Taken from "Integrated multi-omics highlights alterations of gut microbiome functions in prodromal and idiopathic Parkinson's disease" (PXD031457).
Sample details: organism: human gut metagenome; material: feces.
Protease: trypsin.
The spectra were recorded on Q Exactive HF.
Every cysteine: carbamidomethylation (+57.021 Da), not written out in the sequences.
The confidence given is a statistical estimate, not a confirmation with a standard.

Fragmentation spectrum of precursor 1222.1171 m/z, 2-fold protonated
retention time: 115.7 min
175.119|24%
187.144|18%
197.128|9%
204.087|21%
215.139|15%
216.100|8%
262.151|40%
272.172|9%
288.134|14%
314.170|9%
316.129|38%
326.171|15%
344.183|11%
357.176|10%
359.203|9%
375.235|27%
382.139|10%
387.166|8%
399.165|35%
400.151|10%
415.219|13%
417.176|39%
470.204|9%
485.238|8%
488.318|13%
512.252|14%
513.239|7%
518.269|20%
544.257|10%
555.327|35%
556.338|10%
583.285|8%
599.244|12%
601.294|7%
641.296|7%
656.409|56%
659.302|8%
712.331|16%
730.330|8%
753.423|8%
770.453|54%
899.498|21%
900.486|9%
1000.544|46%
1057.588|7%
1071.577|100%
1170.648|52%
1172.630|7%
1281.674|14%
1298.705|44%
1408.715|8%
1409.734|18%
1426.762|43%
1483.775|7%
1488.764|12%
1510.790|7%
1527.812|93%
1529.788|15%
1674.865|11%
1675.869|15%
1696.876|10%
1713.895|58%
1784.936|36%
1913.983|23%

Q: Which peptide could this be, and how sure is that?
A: {"WETIEAWTQQVATENPALISR": "secure"}

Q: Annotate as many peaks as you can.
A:
* 1071.577 = y10
* 1527.812 = y14
* 1713.895 = y15
* 656.409 = y6
* 770.453 = y7
* 1170.648 = y11
* 1000.544 = y9
* 1298.705 = y12
* 1426.762 = y13
* 262.151 = y2
* 417.176 = b3
* 316.129 = b2
* 1784.936 = y16
* 399.165 = b3-H2O
* 375.235 = y3
* 175.119 = y1
* 1913.983 = y17
* 899.498 = y8
* 1409.734 = y13-NH3
* 187.144 = int TI-CO
* 712.331 = b6-H2O
* 215.139 = int TI
* 326.171 = int ETI-H2O
* 1281.674 = y12-NH3
* 512.252 = b4-H2O
* 288.134 = a2
* 415.219 = int TIEA
* 488.318 = y4
* 344.183 = int ETI
* 1696.876 = y15-NH3
* 314.170 = int IEA
* 197.128 = int TI-H2O
* 753.423 = y7-NH3
* 659.302 = b5
* 387.166 = int EAW
* 1510.790 = y14-NH3
* 641.296 = b5-H2O

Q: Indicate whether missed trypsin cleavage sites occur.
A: None.

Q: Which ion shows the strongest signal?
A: The peak at m/z 1071.577 is y10: the last 10 residues (ATENPALISR), charge 1+.